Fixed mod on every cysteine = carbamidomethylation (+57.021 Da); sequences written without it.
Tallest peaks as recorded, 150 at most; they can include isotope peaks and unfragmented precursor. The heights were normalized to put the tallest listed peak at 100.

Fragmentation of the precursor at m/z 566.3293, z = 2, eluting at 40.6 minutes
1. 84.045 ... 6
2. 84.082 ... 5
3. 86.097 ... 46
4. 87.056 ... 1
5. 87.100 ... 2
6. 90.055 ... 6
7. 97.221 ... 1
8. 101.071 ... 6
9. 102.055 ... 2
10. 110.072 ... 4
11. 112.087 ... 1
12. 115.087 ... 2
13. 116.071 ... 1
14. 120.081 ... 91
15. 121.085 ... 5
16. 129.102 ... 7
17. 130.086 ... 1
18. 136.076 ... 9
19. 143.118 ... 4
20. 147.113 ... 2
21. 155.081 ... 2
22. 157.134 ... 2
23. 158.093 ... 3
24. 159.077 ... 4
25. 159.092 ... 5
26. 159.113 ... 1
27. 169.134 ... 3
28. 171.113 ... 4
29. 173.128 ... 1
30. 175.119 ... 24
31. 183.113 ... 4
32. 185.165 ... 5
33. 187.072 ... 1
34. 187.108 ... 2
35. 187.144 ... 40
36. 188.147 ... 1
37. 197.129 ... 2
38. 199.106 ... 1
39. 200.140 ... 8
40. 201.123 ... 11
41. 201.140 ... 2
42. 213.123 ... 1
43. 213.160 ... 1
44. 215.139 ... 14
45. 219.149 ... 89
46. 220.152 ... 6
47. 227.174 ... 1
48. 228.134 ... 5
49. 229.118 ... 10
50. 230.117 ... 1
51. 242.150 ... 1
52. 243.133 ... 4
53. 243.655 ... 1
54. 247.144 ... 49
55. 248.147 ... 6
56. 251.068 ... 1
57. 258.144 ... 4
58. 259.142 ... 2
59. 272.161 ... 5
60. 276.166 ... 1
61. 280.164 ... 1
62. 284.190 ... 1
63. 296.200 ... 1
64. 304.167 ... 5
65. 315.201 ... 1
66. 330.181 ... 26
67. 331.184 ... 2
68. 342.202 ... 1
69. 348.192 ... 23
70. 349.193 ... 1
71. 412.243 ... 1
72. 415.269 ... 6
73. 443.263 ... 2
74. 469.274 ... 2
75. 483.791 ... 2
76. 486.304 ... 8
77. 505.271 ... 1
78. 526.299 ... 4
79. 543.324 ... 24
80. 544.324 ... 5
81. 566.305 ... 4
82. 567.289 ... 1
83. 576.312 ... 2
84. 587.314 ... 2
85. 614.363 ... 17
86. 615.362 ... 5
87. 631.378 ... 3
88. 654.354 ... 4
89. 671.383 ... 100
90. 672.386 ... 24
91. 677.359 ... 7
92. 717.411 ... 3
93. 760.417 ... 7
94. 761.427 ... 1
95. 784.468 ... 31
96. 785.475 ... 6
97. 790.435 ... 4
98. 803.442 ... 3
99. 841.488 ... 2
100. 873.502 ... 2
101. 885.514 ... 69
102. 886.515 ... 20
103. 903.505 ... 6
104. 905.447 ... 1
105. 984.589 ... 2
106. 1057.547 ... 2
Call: FVTLGAGPLTR (99%)
Formula: C52H86N14O14
Calculated monoisotopic mass: 1130.6448 Da
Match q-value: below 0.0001
Organism: Myxococcus xanthus
Measured neutral mass: 1130.644 Da
Marked peaks:
| m/z | ion |
|---|---|
| 86.097 | imm L/I |
| 87.100 | imm L/I M+1 |
| 112.087 | imm R-NH3 |
| 120.081 | imm F |
| 121.085 | imm F M+1 |
| 143.118 | int. LG-CO |
| 155.081 | int. GP |
| 158.093 | y1-NH3+ |
| 171.113 | int. LG |
| 173.128 | int. VT-CO |
| 175.119 | y1+ |
| 183.113 | int. VT-H2O |
| 187.144 | int. TL-CO |
| 188.147 | int. TL-CO M+1 |
| 197.129 | int. TL-H2O |
| 201.123 | int. VT |
| 215.139 | int. TL |
| 219.149 | a2+ |
| 220.152 | a2+ M+1 |
| 242.150 | int. LGA |
| 247.144 | b2+ |
| 248.147 | b2+ M+1 |
| 259.142 | y2-NH3+ |
| 272.161 | int. TLG |
| 276.166 | y2+ |
| 330.181 | b3-H2O+ |
| 331.184 | b3-H2O+ M+1 |
| 348.192 | b3+ |
| 349.193 | b3+ M+1 |
| 443.263 | y9++ |
| 469.274 | y4-NH3+ |
| 483.791 | y10-H2O++ |
| 486.304 | y4+ |
| 526.299 | y5-NH3+ |
| 543.324 | y5+ |
| 544.324 | y5+ M+1 |
| 614.363 | y6+ |
| 615.362 | y6+ M+1 |
| 654.354 | y7-NH3+ |
| 671.383 | y7+ |
| 672.386 | y7+ M+1 |
| 784.468 | y8+ |
| 785.475 | y8+ M+1 |
| 885.514 | y9+ |
| 886.515 | y9+ M+1 |
| 984.589 | y10+ |
Likely also present: TGVLEIETIR [z=2] - b2+ 159.077, b3+ 258.144, y5+ 631.378, y6+ 760.417, y7+ 873.502

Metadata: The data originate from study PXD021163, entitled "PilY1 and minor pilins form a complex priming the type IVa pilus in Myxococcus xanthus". The sample was prepared from Myxococcus xanthus DK 1622. Conditions of this sample: strain: DK1622 derivative. Protein cleavage by trypsin. Spectra were acquired on Q Exactive.